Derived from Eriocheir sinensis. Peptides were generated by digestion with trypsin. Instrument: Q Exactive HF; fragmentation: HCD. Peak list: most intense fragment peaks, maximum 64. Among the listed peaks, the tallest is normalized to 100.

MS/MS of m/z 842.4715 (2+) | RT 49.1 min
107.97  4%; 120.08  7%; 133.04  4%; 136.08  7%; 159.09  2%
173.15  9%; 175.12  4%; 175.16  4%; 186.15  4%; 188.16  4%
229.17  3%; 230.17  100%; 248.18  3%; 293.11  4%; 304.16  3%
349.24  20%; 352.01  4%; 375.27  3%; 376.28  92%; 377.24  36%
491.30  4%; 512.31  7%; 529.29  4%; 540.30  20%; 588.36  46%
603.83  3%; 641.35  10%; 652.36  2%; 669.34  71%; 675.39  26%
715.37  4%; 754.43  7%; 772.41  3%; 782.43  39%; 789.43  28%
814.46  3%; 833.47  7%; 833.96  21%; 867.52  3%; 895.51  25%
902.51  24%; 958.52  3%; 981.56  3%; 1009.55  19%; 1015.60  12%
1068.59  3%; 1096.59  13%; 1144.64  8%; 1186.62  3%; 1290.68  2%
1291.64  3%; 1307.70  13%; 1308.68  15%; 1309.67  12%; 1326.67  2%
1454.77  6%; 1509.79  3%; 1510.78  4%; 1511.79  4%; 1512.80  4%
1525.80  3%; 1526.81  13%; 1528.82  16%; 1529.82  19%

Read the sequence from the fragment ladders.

Given a precursor m/z of 842.4715 and a charge of 2+, the neutral mass equals 1682.928 Da.

y series, read from the C-terminus, beginning at water plus a proton (19.018):
y1 376.28: +357.26 = K(+229.16)
y2 491.30: +115.02 = D
y3 588.36: +97.06 = P
y4 675.39: +87.03 = S
y5 789.43: +114.04 = N
y6 902.51: +113.08 = L/I
y7 1015.60: +113.09 = L/I
y8 1144.64: +129.04 = E
y9 1307.70: +163.06 = Y
Between the last y ion and the whole peptide (MH+): 376.24 = F with the terminal +229.16

Series: b; read from: N-terminus; start: a proton (1.007):
b1 377.24: +376.23 = F with the terminal +229.16
b2 540.30: +163.06 = Y
b3 669.34: +129.04 = E
b4 782.43: +113.09 = L/I
b5 895.51: +113.08 = L/I
b6 1009.55: +114.04 = N
b7 1096.59: +87.04 = S
Gap from the last b ion to MH+ - H2O: 569.34 = a stretch of undetermined residues

Assigned peptide (tmt)-FYEILNSPDK(tmt), theoretical mass 1682.929 Da. The ladders do not distinguish L from I.

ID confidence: confident, 99%
Peak assignments:
- 120.08: immonium F
- 136.08: immonium Y
- 230.17: tag ion
- 293.11: int. YE
- 349.24: a1
- 376.28: y1
- 377.24: b1
- 491.30: y2
- 512.31: a2
- 540.30: b2
- 588.36: y3
- 641.35: a3
- 669.34: b3
- 675.39: y4
- 754.43: a4
- 772.41: y5-17
- 782.43: b4
- 789.43: y5
- 833.47: p-18^2
- 833.96: p-17^2
- 867.52: a5
- 895.51: b5
- 902.51: y6
- 981.56: a6
- 1009.55: b6
- 1015.60: y7
- 1068.59: a7
- 1096.59: b7
- 1144.64: y8
- 1291.64: b9-17
- 1307.70: y9